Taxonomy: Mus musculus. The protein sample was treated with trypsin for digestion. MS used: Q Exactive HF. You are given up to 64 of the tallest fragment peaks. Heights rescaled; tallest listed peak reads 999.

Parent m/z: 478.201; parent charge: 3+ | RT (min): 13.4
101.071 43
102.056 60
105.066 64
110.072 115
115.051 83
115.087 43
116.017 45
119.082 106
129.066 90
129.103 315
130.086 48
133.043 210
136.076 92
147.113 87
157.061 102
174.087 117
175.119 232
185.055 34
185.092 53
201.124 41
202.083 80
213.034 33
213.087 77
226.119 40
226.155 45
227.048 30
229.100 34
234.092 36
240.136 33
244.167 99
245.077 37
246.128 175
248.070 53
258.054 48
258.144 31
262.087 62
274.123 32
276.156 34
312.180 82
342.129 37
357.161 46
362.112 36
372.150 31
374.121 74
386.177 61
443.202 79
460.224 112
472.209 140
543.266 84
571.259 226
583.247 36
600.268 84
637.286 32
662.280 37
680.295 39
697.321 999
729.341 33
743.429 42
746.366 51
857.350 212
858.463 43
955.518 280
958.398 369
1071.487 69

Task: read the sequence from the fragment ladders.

Precursor m/z 478.201, charge 3+, neutral mass 1431.581 Da.

Start at 19.018 (water plus a proton) and follow the y series from the C-terminus:
y1 175.119: +156.101 = R
y2 312.180: +137.061 = H
y3 472.209: +160.029 = C(+57.02)
y4 600.268: +128.059 = Q
y5 697.321: +97.053 = P
y6 857.350: +160.029 = C(+57.02)
y7 958.398: +101.048 = T
y8 1071.487: +113.089 = L/I
From the last y ion to the whole peptide (MH+): 361.10 = an unassigned stretch

b series from the N-terminal end, starting value H+ (1.007):
b2 202.083: +201.076 = possibly N + S
b3 362.112: +160.029 = C(+57.02)

Sequence with mass gaps: (201.076 Da)C(+57.02)LTC(+57.02)PQC(+57.02)HR. I and L are not distinguished.

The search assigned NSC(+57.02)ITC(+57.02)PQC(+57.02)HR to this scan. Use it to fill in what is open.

201.076 Da is NS, whose residues add up to 201.075.
Whole peptide: calculated 1431.581 Da, measured 1431.581.

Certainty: 99%
Fragment annotation:
101.071,imm. Q
110.072,imm. H
133.043,imm. C(cam)
174.087,a2
175.119,y1
185.055,b2-NH3
202.083,b2
226.119,PQ internal
234.092,TC(+57.02)-CO internal
246.128,C(+57.02)I-CO internal
248.070,SC(+57.02) internal
262.087,TC(+57.02) internal
274.123,C(+57.02)I internal
312.180,y2
362.112,b3
472.209,y3
583.247,y4-NH3
600.268,y4
680.295,y5-NH3
697.321,y5
857.350,y6
958.398,y7
1071.487,y8